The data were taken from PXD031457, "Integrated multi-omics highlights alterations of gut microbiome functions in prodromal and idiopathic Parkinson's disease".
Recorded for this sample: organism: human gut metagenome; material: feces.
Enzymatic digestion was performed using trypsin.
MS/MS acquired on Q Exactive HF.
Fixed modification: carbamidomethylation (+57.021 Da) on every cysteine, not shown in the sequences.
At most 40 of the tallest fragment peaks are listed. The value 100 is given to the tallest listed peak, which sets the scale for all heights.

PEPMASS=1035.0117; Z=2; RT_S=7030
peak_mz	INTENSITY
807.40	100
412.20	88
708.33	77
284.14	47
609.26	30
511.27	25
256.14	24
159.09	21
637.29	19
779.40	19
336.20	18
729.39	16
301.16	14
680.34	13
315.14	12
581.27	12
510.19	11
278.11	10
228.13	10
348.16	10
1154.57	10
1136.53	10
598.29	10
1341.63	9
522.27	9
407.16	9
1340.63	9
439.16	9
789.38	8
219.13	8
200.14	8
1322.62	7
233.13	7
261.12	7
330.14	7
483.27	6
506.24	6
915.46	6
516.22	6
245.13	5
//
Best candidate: VVHGEDAVPYSWPWQVSL
Est. probability: 90%
Chemical formula: C98H137N23O27; Monoisotopic mass: 2068.0054 Da; Mass error: +1.7 ppm; Share of listed intensity explained: 81%; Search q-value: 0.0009; Termini: one end was not made by the enzyme
Assignments: 807.40 (b8), 412.20 (int PWQ), 708.33 (b7), 284.14 (int WP), 511.27 (int PWQV), 256.14 (int WP-CO), 159.09 (Imm-W), 637.29 (b6), 779.40 (a8), 336.20 (b3), 729.39 (y6), 680.34 (a7), 228.13 (int QV), 348.16 (int PYS), 1136.53 (b11-H2O), 1341.63 (b12 M+1), 522.27 (b5), 1340.63 (b12), 439.16 (int HGED), 789.38 (b8-H2O), 219.13 (y2), 200.14 (int QV-CO), 1322.62 (b12-H2O), 233.13 (int PY-CO), 261.12 (int PY), 330.14 (int PYS-H2O), 915.46 (y7)